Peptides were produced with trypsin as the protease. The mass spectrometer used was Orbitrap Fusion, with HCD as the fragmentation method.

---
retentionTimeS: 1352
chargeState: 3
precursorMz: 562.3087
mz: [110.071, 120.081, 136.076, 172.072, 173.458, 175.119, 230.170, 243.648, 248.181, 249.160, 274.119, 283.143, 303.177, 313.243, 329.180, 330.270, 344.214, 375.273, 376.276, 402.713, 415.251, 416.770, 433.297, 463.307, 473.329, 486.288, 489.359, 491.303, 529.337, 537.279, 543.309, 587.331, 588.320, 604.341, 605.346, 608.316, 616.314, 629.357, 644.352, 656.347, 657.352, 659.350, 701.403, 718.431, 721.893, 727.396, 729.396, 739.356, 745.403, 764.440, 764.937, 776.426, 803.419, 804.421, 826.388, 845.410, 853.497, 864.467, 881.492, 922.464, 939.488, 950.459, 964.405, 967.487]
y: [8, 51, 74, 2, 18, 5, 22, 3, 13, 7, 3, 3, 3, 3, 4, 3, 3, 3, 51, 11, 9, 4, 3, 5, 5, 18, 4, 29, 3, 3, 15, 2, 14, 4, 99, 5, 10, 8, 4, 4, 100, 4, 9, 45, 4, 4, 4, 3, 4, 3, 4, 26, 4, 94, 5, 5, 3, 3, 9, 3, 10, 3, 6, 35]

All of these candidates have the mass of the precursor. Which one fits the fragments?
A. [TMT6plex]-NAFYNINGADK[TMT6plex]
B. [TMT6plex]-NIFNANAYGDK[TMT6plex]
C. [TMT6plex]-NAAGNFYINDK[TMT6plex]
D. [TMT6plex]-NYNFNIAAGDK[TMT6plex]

Answer: C
Series b and y, matched ions: 4 for A, 4 for B, 13 for C and 3 for D.

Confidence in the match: high
Ion assignments: [(376.28, "y1"), (491.30, "y2"), (605.35, "y3"), (303.18, "y3(2+)"), (718.43, "y4"), (881.49, "y5"), (344.21, "b1"), (415.25, "b2"), (486.29, "b3"), (543.31, "b4"), (657.35, "b5"), (804.42, "b6"), (967.49, "b7"), (587.33, "y3-H2O"), (588.32, "y3-NH3"), (701.40, "y4-NH3"), (864.47, "y5-NH3"), (950.46, "b7-NH3"), (629.36, "a5"), (776.43, "a6"), (939.49, "a7"), (172.07, "int(GN)"), (120.08, "F immonium"), (136.08, "Y immonium"), (230.17, "whole tag")]